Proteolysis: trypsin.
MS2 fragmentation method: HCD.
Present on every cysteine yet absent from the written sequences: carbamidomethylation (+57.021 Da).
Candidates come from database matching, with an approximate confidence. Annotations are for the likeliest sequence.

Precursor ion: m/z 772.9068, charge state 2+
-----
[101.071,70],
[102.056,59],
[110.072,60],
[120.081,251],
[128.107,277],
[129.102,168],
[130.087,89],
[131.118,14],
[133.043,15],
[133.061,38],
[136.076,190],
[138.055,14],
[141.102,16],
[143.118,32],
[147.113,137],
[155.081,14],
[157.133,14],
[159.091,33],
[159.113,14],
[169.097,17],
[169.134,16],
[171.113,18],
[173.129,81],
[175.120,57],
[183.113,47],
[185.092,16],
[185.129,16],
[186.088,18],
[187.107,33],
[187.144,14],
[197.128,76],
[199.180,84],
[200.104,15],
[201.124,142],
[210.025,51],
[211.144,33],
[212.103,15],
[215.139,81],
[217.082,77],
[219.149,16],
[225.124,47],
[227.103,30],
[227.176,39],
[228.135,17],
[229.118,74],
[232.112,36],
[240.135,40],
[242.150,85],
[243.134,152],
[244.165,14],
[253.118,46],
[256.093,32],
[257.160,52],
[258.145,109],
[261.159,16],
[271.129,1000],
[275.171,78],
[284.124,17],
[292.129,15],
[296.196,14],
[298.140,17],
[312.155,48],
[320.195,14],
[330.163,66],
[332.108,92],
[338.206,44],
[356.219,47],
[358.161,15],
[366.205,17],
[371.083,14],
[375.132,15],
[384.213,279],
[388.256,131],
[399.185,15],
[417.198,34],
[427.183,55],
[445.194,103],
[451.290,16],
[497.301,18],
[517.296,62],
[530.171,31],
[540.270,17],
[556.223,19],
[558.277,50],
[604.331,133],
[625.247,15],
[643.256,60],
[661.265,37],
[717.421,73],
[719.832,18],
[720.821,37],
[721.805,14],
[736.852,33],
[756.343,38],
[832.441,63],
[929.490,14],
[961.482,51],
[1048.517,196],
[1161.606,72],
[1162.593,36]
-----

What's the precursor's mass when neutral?
1543.799 Da, found by subtracting 1.00728 from the m/z and multiplying the difference by 2.

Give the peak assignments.
147.113,y1
275.171,y2
388.256,y3
517.296,y4
604.331,y5
717.421,y6
832.441,y7
961.482,y8
1048.517,y9
1161.606,y10
271.129,b2
384.213,b3
497.301,b4
129.102,y1-H2O
130.087,y1-NH3
257.160,y2-H2O
258.145,y2-NH3
253.118,b2-H2O
366.205,b3-H2O
128.107,a1
243.134,a2
356.219,a3
173.129,int. IS-CO
183.113,int. IS-H2O
199.180,int. II-CO
201.124,int. IS
217.082,int. SE
227.176,int. II
229.118,int. DI
242.150,int. LQ
312.155,int. ISE-H2O
330.163,int. ISE
332.108,int. SED
358.161,int. EDI
445.194,int. ISED
101.071,immonium Q
102.056,immonium E

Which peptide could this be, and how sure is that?
(ac)-LDIISEDISELQK (0.99)

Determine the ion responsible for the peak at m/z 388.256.
Ion: y3. m/z: 388.256. Corresponds to the last 3 residues (LQK), charge 1+.

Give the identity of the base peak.
Assignment for m/z 271.129: b2, i.e. the first 2 residues (LD), charge 1+.